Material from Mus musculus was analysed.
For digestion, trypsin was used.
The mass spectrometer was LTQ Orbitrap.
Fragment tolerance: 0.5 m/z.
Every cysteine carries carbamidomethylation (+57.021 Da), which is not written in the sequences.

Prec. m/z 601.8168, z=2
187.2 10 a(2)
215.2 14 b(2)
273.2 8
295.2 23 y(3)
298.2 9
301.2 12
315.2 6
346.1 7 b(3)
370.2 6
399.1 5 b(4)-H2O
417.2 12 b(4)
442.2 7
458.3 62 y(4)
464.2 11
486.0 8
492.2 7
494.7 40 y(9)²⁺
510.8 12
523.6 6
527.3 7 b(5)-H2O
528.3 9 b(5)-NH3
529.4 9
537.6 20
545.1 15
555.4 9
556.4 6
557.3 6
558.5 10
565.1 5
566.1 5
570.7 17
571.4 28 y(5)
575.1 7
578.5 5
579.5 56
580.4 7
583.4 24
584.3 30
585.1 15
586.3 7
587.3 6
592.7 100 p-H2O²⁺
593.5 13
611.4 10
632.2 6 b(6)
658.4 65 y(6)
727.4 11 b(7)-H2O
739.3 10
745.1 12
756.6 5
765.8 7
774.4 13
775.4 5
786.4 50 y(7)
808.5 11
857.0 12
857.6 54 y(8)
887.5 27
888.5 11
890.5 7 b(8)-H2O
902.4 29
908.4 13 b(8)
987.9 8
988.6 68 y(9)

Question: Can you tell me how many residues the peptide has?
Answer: Residues: 11.

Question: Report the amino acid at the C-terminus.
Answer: Arginine, written R.

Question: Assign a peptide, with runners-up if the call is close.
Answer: TLMAQSIYGGR[+6.0201] [99%]

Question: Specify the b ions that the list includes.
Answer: b2, b3, b4, b6 and b8.

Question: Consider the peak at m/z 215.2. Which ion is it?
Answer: Ion: b(2). m/z: 215.2. Corresponds to the first 2 residues (TL), charge 1+.

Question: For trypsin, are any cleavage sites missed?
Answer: None were missed.

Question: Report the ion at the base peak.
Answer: m/z 592.7, ion p-H2O²⁺, the whole peptide after loss of water.